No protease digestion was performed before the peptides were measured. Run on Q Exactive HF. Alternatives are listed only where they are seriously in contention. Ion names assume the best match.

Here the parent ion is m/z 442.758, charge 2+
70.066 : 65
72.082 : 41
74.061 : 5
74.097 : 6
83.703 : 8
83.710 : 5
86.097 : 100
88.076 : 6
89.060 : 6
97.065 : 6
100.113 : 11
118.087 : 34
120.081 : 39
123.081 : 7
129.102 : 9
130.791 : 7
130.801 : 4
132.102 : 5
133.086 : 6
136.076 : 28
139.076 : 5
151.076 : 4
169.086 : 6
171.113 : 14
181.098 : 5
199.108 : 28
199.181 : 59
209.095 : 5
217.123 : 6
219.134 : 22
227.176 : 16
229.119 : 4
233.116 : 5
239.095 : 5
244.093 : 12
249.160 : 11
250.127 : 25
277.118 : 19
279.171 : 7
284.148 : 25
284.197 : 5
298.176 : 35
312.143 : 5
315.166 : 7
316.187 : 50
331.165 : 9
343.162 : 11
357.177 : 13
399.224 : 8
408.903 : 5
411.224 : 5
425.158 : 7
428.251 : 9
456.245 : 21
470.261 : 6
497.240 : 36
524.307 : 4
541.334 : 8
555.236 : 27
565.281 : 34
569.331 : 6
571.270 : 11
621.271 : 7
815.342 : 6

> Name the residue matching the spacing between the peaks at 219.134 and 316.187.
The residue mass of proline (P) is 97.053, which matches the gap of 97.053.

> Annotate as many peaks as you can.
y(1) 118.087
y(2) 219.134
y(3) 316.187
b(2) 227.176
b(3) 284.197
b(4) 399.224
b(5) 470.261
b(6) 569.331
y(3)-H2O 298.176
a(2) 199.181
a(6) 541.334
int LG 171.113
int PT-H2O 181.098
int PT 199.108
int GDA 244.093
int GDAV 343.162
int LGDA 357.177
immonium P 70.066
immonium V 72.082
immonium T 74.061
immonium L/I 86.097

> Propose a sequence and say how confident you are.
#1 LLGDAVPTV - almost certain

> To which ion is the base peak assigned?
The annotation at m/z 86.097 is immonium L/I, which stands for the immonium ion of leucine or isoleucine.